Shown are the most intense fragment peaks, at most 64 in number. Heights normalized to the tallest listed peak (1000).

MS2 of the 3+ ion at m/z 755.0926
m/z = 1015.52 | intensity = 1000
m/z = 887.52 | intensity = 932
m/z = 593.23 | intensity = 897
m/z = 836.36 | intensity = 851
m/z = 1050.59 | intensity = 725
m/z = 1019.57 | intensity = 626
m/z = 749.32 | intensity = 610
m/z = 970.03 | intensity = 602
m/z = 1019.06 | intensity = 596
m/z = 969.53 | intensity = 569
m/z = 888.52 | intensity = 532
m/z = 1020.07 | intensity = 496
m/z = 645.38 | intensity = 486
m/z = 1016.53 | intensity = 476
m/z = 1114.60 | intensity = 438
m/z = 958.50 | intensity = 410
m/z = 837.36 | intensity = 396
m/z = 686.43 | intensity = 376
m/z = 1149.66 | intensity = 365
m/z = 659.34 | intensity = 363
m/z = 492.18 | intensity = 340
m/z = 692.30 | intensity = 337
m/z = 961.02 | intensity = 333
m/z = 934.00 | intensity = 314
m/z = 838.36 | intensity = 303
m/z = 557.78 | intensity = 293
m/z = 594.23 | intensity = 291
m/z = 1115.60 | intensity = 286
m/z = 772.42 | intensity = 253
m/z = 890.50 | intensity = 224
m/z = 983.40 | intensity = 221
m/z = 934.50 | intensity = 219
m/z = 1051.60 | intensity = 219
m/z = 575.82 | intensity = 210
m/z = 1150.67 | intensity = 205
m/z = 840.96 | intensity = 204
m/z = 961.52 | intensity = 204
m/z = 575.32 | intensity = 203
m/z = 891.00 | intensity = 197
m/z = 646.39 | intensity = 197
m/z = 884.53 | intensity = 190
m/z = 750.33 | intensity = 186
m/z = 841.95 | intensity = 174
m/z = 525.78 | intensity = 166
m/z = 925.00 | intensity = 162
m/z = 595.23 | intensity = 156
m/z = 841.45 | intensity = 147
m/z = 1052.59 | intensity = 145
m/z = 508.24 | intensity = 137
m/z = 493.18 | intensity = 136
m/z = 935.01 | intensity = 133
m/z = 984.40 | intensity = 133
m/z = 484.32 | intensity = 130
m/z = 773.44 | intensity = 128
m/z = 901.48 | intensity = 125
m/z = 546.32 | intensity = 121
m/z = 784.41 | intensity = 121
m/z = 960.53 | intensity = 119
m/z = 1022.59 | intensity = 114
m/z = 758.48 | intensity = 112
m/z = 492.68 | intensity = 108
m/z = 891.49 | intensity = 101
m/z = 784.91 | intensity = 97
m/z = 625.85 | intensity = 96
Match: RLYIVLEYVVGGELFSHLR
ID confidence: secure
PTMs: none
Formula: C107H167N27O27
Monoisotopic mass: 2262.2525 Da
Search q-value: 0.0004
Protein match: cAMP-dependent protein kinase catalytic subunit (EPK2, Q9SXP9)
Protein positions: 94-112
Residues the ladder does not order: R1-I4, F15-R19
Ion assignments:
m/z 508.24: y9²⁺
m/z 525.78: b8²⁺
m/z 546.32: b4
m/z 557.78: y10²⁺
m/z 575.82: b9²⁺
m/z 645.38: b5
m/z 646.39: b5 isotope
m/z 659.34: y5
m/z 749.32: precursor-H2O³⁺
m/z 758.48: b6
m/z 772.42: y6
m/z 773.44: y6 isotope
m/z 887.52: b7
m/z 888.52: b7 isotope
m/z 901.48: y7
m/z 958.50: y8
m/z 1015.52: y9
m/z 1016.53: y9 isotope
m/z 1022.59: a8
m/z 1050.59: b8
m/z 1051.60: b8 isotope
m/z 1114.60: y10
m/z 1115.60: y10 isotope
m/z 1149.66: b9
m/z 1150.67: b9 isotope

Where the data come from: Biological source: Euglena gracilis. Sample conditions: strain: NIES-48; material: cells; treatment: aerobic; medium: nitrogen-free modified Cramer-Myers medium pH 3.5; extract: K-epsilon-GG ubiquitin remnant peptide enrichment; method: timsTOF HT, 60 min gradient, DDA. Protease used: trypsin. Fragment tolerance: 0.5 m/z.